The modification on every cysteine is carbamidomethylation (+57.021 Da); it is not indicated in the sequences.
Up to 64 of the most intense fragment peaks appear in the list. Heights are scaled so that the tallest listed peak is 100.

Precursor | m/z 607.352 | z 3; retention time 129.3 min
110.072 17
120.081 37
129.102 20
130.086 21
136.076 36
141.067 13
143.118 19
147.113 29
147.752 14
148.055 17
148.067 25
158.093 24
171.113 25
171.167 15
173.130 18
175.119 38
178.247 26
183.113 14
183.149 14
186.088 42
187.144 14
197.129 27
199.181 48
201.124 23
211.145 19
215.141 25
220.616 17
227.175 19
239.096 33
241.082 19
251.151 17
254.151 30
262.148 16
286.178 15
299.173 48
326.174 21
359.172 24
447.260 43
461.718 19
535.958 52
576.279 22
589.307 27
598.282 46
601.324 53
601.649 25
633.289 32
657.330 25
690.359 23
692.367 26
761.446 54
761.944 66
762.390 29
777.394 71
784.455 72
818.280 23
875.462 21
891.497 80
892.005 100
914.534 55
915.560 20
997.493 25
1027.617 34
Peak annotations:
147.113: y1 +K
173.130: y3^2 +VV
914.534: y9
1027.617: y10 +L
761.446: y14^2
186.088: b2 +NA
299.173: b3 +L
129.102: y1-H2O
130.086: y1-NH3
158.093: a2
110.072: immonium H
120.081: immonium F
761.944: y14^2 13C
Possible identities:
- NALPLFHLAGVQVDVVK - highly likely, 90%
Cleavages seen: 6 of 16
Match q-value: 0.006
Precursor neutral mass: 1819.034 Da
Residues the ladder does not order: N1-A2, P4-H7, A9-D14

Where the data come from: The sample originates from Caenorhabditis elegans. Recorded for this sample: material: whole body; genotype: wild type; treatment: Escherichia coli OP50 (control); time: 12 h post L4 (young adult); medium: peptone-free medium plates. Digestion enzyme: trypsin. Measured on Orbitrap Fusion Lumos (HCD).